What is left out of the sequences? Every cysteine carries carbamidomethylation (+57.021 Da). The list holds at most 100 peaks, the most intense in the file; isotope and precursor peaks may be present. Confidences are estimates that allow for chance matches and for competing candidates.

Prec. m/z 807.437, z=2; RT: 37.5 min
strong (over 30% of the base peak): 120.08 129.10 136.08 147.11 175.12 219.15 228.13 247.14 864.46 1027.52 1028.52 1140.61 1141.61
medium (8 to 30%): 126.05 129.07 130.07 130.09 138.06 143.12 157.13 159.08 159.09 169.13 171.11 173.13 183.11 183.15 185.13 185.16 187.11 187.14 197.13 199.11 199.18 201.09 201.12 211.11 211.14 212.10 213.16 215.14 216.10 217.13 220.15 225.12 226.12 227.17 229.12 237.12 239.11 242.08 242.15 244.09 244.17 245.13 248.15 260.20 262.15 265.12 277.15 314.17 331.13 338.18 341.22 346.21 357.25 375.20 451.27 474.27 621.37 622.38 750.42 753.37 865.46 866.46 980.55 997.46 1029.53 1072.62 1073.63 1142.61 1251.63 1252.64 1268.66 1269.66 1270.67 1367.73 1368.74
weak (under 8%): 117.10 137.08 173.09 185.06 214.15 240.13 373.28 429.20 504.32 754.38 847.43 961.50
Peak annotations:
175.12,y1
338.18,y2
451.27,y3
621.37,y5
1027.52,y8
1140.61,y9
1268.66,y10
1367.73,y11
247.14,b2
346.21,b3
474.27,b4
750.42,b6
864.46,b7
1251.63,y10-NH3
847.43,b7-NH3
219.15,a2
341.22,int(VQL)
375.20,int(FVQ)
120.08,immonium F
136.08,immonium Y
137.08,immonium Y 13C
220.15,a2 13C
248.15,b2 13C
622.38,y5 13C
865.46,b7 13C
866.46,b7 13C2
1028.52,y8 13C
1029.53,y8 13C2
1141.61,y9 13C
1142.61,y9 13C2
1252.64,y10-NH3 13C
1269.66,y10 13C
1270.67,y10 13C2
1368.74,y11 13C
Suggested sequence: VFVQLYNEGLIYR
Assignment confidence: 0.99
Could also be: nothing close
Modifications: none | Molecular formula: C77H116N18O20 | Bonds covered: 10 of 12 | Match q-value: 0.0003 | Measured neutral mass: 1612.859 Da

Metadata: The digest was prepared with trypsin. Instrument: Q Exactive; fragmentation: HCD.